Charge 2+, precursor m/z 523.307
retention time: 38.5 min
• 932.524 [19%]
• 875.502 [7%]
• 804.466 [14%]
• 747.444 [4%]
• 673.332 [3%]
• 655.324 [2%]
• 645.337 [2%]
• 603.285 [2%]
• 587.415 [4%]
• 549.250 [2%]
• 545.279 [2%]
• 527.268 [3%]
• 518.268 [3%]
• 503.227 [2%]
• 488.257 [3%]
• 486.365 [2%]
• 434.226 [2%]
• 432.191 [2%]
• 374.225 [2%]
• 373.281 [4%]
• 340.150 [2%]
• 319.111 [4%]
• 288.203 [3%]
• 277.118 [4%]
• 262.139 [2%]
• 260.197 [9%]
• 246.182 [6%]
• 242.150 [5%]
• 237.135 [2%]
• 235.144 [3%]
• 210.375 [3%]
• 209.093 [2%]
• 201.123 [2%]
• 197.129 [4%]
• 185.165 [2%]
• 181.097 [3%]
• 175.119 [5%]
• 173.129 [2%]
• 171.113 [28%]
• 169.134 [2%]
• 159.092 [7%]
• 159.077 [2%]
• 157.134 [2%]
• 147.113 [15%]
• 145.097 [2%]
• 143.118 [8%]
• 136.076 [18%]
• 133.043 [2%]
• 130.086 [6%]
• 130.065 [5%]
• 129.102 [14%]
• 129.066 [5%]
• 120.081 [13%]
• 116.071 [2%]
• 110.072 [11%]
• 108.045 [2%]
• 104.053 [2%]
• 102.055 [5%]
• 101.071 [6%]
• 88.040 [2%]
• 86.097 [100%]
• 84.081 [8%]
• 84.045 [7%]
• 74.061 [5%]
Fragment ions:
T immonium	74.061
K-NH3 immonium	84.081
L/I immonium	86.097
GA-CO internal	101.071
GA internal	129.066
y1-H2O	129.102
y1-NH3	130.086
C(cam) immonium	133.043
a2	143.118
y1	147.113
b2	171.113
b3	242.150
y2	260.197
y3	373.281
y6^2	374.225
GC(cam)TL internal	432.191
y4	486.365
C(cam)TLI internal	488.257
y5	587.415
a7	645.337
b7-H2O	655.324
b7	673.332
y6	747.444
y7	804.466
y8	875.502
y9	932.524
Peptide: LGAGC(cam)TLILK (0.99)
Elemental formula: C46H84N12O13S
Calculated mass: 1044.6002 Da
Backbone bonds with an ion: 9 of 9
Measured neutral mass: 1044.599 Da
Termini: one end was not made by the enzyme
Order not shown by the fragments: none

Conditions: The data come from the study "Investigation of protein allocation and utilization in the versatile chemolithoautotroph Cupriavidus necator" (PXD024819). Sampled organism(s): Cupriavidus necator H16. The sample: strain: H16 (DSM 428); genome: GCA_000009285.2; material: whole cells; setting: chemostat steady state; medium: minimal medium, ammonium limitation (fructose carbon source); dilution rate: 0.20 per hour. The proteins were cleaved with trypsin. The fragmentation method was HCD, and the measurements were made on Q Exactive HF.